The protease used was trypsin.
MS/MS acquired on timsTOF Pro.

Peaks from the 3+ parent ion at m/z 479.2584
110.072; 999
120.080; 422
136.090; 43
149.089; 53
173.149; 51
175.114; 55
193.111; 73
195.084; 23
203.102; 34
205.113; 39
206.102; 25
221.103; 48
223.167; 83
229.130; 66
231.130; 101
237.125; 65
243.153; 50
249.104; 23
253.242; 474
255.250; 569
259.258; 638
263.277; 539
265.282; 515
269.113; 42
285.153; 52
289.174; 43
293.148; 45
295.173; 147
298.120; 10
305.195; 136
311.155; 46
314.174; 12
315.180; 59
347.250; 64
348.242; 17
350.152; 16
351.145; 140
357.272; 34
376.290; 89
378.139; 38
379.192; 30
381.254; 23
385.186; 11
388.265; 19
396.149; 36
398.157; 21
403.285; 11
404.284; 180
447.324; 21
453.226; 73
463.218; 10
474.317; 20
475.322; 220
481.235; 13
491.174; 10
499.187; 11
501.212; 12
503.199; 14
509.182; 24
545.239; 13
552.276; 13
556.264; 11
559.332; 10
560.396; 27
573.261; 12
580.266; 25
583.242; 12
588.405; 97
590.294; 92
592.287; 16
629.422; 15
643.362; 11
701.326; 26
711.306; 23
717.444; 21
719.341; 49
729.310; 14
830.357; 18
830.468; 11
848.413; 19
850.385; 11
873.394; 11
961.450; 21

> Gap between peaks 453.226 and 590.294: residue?
Spacing 137.068 -> histidine (H), residue mass 137.059.

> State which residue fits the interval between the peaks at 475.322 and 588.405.
Subtraction gives 113.083, which matches the residue mass of leucine or isoleucine (L/I) (113.084).

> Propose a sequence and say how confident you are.
(tmtpro)-VALEEHMFR
Certainty: confident, 99%

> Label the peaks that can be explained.
110.072,imm. H
120.080,imm. F
314.174,int(ALE)
376.290,a1
404.284,b1
447.324,a2
453.226,y3
475.322,b2
481.235,y7²⁺
573.261,y4-NH3
588.405,b3
590.294,y4
701.326,y5-H2O
717.444,b4
719.341,y5
830.357,y6-H2O
961.450,y7

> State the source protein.
TBC1 domain family member 31 (LOC103158824, A0A9J7K1R5), residues 857 to 865 (shared; other genes: 1).

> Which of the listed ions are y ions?
y3, y4, y5 and y7.

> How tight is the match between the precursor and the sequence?
The error is -5.6 ppm, given a calculated m/z of 479.2611.